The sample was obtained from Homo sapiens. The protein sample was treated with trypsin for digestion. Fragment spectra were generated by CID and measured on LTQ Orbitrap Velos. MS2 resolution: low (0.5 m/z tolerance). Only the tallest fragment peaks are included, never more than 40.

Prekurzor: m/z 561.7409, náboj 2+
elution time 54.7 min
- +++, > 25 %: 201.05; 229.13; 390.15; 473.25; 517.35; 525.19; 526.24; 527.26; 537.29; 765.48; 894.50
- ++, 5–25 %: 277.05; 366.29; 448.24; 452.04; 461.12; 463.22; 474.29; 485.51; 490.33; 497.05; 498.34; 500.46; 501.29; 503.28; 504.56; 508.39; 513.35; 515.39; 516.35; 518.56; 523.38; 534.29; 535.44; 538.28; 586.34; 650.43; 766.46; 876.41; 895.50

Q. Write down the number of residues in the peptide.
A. The peptide is 8 residues long.

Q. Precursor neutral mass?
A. Take the m/z, subtract 1.00728, multiply what remains by 2, and you get 1121.467 Da.

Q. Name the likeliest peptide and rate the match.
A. DLEDLFY[+79.9663]K
Match confidence: 99%

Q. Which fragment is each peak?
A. y2+ at 390.15; y3+ at 537.29; y4+ at 650.43; y5+ at 765.48; y6+ at 894.50; y7++ at 504.56; b2+ at 229.13; b4+ at 473.25; b5+ at 586.34; y6-H2O+ at 876.41; a2+ at 201.05; b4+ 13C at 474.29; y3+ 13C at 538.28; y5+ 13C at 766.46; y6+ 13C at 895.50

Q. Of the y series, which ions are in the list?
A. y2, y3, y4, y5, y6 and y7.

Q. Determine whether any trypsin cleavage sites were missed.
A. No, none.